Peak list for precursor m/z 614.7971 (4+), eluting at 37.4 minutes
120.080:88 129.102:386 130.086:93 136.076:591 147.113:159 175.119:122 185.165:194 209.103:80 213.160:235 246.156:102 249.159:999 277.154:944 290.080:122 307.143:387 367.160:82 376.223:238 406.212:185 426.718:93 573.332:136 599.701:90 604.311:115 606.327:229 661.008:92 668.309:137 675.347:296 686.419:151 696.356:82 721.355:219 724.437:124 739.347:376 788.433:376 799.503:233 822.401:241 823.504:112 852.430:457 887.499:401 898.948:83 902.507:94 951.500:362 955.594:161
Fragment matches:
147.11 y_1 +K
307.14 y_2 +C[+57.0215]
406.21 y_3 +V
606.33 y_5 +SL
721.36 y_6 +D
822.40 y_7 +T
898.95 y_16²⁺
661.01 y_18³⁺ +IA
290.08 b_2 +[+43.0058]-N[+0.9840]M
129.10 y_1-H2O
130.09 y_1-NH3
Suggested sequence: [+43.0058]-N[+0.9840]MSVIAHVDHGKSTLTDSLVC[+57.0215]K, 0.85 / [+43.0058]-NMSVIAHVDHGKSTLTDSLVC[+57.0215]K via the M+1 peak, 0.05
Chemical formula: C102H170N30O36S2; Calculated monoisotopic mass: 2455.1835 Da; Bonds covered: 9 of 21; Protein match: Elongation factor 2 (EEF2, P13639); Species: Homo sapiens; Residues whose order the peaks leave open: N1-M2, S3-V4, I5-A6, H7-L15, S18-L19

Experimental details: Sample source (organism): Homo sapiens. Recorded for this sample: clinical group: histologically normal; time: adult; material: natural killer cells; extract: basic reversed-phase peptide fractionation; method: basic reversed-phase fractionation, LTQ Orbitrap Elite; fraction: 15. The protease here was trypsin. Fragmentation: HCD.